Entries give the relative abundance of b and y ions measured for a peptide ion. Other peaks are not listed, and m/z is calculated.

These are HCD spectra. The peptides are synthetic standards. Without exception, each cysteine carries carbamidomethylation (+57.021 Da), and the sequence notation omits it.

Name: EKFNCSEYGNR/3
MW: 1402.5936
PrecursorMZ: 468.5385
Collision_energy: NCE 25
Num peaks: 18
175.119 3 y1
255.127 15 y4(2+)
289.162 4 y2
340.147 1 b5(2+)
346.183 55 y3
405.213 1 b3
443.180 3 y7(2+)
448.184 1 b7(2+)
509.247 100 y4
519.256 1 b4
573.735 1 y9(2+)
637.783 2 y10(2+)
638.289 37 y5
679.287 2 b5
725.321 12 y6
766.319 3 b6
885.352 1 y7
895.361 6 b7

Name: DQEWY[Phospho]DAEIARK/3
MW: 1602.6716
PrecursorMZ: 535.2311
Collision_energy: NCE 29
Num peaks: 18
147.113 14 y1
244.093 64 b2
244.171 14 y4(2+)
303.214 9 y2
308.692 5 y5(2+)
344.211 22 y6(2+)
373.135 16 b3
374.251 42 y3
401.725 7 y7(2+)
487.335 49 y4
523.239 61 y8(2+)
616.279 100 y9(2+)
616.378 26 y5
680.800 33 y10(2+)
687.415 19 y6
802.442 22 y7
917.271 2 b6
1045.471 20 y8

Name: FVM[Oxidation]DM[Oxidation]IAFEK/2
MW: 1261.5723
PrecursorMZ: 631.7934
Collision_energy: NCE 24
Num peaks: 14
147.113 34 y1
247.144 83 b2
276.155 24 y2
394.180 26 b3
423.224 31 y3
494.261 26 y4
508.725 50 y8(2+)
558.259 27 y9(2+)
607.345 6 y5
656.242 4 b5
769.326 4 b6
869.407 40 y7
987.431 17 b8
1016.443 100 y8

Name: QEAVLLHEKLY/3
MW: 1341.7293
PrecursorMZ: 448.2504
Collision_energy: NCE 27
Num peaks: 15
182.081 23 y1
258.108 4 b2
295.165 4 y2
345.184 29 y5(2+)
401.727 17 y6(2+)
423.260 2 y3
458.269 100 y7(2+)
507.803 35 y8(2+)
543.321 69 y9(2+)
552.303 12 y4
581.335 8 b10(2+)
607.843 6 y10(2+)
689.362 25 y5
802.446 8 y6
915.530 4 y7

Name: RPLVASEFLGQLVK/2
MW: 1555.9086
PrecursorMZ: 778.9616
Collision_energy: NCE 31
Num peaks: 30
147.113 50 y1
246.181 50 y2
359.265 22 y3
367.245 2 b3
377.216 7 b7(2+)
450.751 32 b8(2+)
466.314 6 b4
487.324 4 y4
507.293 46 b9(2+)
535.803 32 b10(2+)
537.351 7 b5
599.833 42 b11(2+)
624.383 6 b6
656.375 27 b12(2+)
657.429 5 y6
700.911 2 y13(2+)
705.909 2 b13(2+)
753.425 48 b7
804.498 7 y7
900.494 82 b8
1013.578 41 b9
1020.572 2 y9
1070.599 49 b10
1091.609 3 y10
1190.678 1 y11
1198.658 100 b11
1303.762 2 y12
1311.742 52 b12
1400.815 11 y13
1410.810 32 b13

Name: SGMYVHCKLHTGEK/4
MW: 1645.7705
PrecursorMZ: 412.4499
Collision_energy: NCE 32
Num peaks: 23
145.061 21 b2
147.113 20 y1
276.101 3 b3
276.155 4 y2
286.145 6 y5(2+)
333.177 18 y3
342.687 1 y6(2+)
370.522 15 y9(3+)
403.545 7 y10(3+)
406.735 1 y7(2+)
434.225 35 y4
457.899 17 y11(3+)
486.750 19 y8(2+)
501.580 7 y12(3+)
520.587 7 y13(3+)
555.280 100 y9(2+)
571.283 23 y5
604.814 29 y10(2+)
684.367 15 y6
686.346 40 y11(2+)
812.462 13 y7
972.493 25 y8
1109.552 7 y9

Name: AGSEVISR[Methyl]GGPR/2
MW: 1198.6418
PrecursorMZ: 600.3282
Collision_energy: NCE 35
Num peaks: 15
129.066 31 b2
175.119 39 y1
216.098 42 b3
322.185 9 y6(2+)
329.193 7 y3
345.140 67 b4
378.727 8 y7(2+)
386.215 78 y4
428.262 100 y8(2+)
444.209 54 b5
492.783 11 y9(2+)
536.299 10 y10(2+)
564.810 28 y11(2+)
928.485 39 b10
1025.537 24 b11

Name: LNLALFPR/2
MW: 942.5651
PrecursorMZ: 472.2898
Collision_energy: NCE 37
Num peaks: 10
175.119 23 y1
228.134 100 b2
272.172 34 y2
341.218 12 b3
412.255 3 b4
419.240 31 y3
532.324 81 y4
603.361 91 y5
716.445 58 y6
830.488 21 y7

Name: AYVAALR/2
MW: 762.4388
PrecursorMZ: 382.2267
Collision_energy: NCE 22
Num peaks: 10
175.119 3 y1
235.108 44 b2
265.176 7 y5(2+)
288.203 2 y2
334.176 7 b3
346.708 3 y6(2+)
359.240 13 y3
430.277 64 y4
529.346 100 y5
692.409 4 y6